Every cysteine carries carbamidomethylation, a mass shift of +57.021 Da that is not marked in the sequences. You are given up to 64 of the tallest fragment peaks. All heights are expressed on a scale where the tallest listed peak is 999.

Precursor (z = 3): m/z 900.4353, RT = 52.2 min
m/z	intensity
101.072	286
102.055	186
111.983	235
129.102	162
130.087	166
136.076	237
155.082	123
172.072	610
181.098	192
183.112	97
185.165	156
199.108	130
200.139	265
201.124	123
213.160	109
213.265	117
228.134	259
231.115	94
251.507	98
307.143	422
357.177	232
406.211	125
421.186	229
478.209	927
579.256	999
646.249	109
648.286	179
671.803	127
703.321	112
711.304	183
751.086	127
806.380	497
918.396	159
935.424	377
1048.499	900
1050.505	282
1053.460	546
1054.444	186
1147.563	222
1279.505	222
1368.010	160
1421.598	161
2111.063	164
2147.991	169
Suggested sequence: GNVM[Oxidation]LAHNAENQGSLVIENLTGNCK (prob. 0.90)
PTMs: oxidation on M4; Monoisotopic mass: 2698.2803 Da; Error: +1.4 ppm; Explained intensity: 74%; Bonds covered: 11 of 24; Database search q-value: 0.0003
Marked peaks:
- 579.256: y5
- 478.209: y4
- 1048.499: y9
- 172.072: b2
- 1053.460: b10
- 806.380: y7
- 307.143: y2
- 935.424: y8
- 101.072: immonium Q
- 200.139: internal-NL-CO
- 228.134: internal-NL
- 357.177: internal-IEN
- 421.186: y3
- 1147.563: y10
- 102.055: immonium E
- 711.304: b14-H2O++
- 648.286: b12++
- 130.087: y1-NH3
- 129.102: y1-H2O
- 1421.598: b14-H2O
- 918.396: y8-NH3
- 185.165: internal-LV-CO
- 201.124: internal-SL
- 213.160: internal-LV
- 183.112: internal-SL-H2O

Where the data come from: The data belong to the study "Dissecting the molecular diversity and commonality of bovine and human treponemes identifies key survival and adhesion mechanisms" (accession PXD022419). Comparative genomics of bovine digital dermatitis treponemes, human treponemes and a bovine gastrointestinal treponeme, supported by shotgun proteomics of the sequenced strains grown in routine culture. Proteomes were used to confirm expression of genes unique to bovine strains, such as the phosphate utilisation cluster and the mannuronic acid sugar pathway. Experimental condition: organism: Treponema pedis; material: cell pellet. Proteins were cut into peptides with trypsin. Acquisition was done on Q Exactive.